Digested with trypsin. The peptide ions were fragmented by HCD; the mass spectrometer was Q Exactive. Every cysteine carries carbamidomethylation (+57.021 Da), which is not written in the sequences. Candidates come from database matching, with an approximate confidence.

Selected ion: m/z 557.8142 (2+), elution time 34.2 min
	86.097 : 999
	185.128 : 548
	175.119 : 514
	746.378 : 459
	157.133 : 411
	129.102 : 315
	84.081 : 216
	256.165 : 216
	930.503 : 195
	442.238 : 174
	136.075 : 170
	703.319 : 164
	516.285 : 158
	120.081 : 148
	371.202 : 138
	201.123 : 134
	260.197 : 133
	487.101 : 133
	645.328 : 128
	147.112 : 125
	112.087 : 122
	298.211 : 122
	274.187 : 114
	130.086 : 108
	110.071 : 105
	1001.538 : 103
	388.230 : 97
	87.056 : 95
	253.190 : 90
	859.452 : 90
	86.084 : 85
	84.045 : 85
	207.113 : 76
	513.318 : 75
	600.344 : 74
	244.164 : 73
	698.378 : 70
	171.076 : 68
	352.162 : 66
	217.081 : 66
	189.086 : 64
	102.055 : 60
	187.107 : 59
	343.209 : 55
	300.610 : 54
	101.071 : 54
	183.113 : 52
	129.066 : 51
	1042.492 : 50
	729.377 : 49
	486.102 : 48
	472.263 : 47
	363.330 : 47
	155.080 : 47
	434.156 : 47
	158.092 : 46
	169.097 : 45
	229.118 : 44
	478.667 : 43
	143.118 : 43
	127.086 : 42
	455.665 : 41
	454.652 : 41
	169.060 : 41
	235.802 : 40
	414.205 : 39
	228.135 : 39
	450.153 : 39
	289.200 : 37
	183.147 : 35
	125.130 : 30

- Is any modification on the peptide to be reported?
  Negative.

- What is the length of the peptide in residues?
  Residue count: 10.

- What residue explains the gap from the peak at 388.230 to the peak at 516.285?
  For a gap of 128.055, the match is glutamine (Q), with residue mass 128.059.

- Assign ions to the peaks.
  84.045 is imm(E-H2O); 86.097 is imm(L/I); 87.056 is imm(N); 101.071 is imm(Q); 102.055 is imm(E); 112.087 is imm(R-NH3); 157.133 is a2+; 158.092 is y1-NH3+; 175.119 is y1+; 185.128 is b2+; 256.165 is b3+; 274.187 is y2+; 371.202 is y3-NH3+; 388.230 is y3+; 516.285 is y4+; 645.328 is y5+; 746.378 is y6+; 859.452 is y7+; 930.503 is y8+; 1001.538 is y9+

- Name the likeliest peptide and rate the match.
  1. LAALTEQNVR | 99%

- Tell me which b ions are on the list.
  b2 and b3.

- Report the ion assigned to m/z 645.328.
  The ion y5+ accounts for m/z 645.328: the last 5 residues (EQNVR), charge 1+.

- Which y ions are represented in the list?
  y1, y2, y3, y4, y5, y6, y7, y8 and y9.